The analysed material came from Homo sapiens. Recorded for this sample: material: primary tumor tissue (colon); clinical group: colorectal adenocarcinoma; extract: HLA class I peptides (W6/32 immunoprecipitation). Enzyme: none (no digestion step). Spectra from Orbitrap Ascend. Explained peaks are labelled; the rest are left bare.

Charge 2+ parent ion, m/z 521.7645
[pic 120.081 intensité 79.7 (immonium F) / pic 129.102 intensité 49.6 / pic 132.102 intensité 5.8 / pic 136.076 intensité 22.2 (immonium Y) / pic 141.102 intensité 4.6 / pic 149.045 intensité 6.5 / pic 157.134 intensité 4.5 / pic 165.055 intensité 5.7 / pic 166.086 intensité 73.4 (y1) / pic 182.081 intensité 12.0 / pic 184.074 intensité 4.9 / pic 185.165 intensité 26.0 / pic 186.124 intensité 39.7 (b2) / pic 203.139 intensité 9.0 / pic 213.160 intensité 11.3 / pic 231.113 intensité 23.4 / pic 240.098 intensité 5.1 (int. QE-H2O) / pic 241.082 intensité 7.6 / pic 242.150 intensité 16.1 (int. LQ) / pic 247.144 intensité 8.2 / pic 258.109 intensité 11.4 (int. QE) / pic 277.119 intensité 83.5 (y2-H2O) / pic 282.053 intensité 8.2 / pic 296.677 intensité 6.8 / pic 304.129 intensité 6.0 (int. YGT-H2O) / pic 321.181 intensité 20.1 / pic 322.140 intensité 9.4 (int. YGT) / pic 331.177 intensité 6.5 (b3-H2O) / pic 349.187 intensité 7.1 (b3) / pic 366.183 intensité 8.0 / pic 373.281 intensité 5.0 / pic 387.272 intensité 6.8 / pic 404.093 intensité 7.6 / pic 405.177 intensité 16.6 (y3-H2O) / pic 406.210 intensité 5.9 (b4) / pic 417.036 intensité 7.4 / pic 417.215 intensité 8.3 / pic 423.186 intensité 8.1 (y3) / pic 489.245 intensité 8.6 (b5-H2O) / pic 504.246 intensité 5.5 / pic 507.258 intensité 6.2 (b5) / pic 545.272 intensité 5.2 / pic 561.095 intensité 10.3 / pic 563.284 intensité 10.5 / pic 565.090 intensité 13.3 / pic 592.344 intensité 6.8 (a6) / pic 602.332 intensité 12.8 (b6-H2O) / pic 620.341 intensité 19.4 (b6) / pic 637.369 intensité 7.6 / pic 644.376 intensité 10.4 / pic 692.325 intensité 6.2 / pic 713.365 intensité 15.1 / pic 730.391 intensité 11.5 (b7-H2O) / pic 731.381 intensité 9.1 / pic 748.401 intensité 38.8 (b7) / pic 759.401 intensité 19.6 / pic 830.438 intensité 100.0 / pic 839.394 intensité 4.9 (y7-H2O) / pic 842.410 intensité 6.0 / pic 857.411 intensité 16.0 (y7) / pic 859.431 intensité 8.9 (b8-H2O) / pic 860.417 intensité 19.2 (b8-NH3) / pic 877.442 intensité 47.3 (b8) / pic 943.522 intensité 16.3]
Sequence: GKYGTLQEF, probability 99%
Calculated monoisotopic mass: 1041.5131 Da
Share of listed intensity explained: 55%
From protein: Paired amphipathic helix protein Sin3b (SIN3B, O75182)
Residues the ladder does not order: G1-K2
Probably co-isolated: VLADQEVRL, 2+, precursor 521.80. Ions: y1 132.102, b2 213.160, y3 387.272, y5 644.376, y6 759.401, y7 830.438, y8 943.522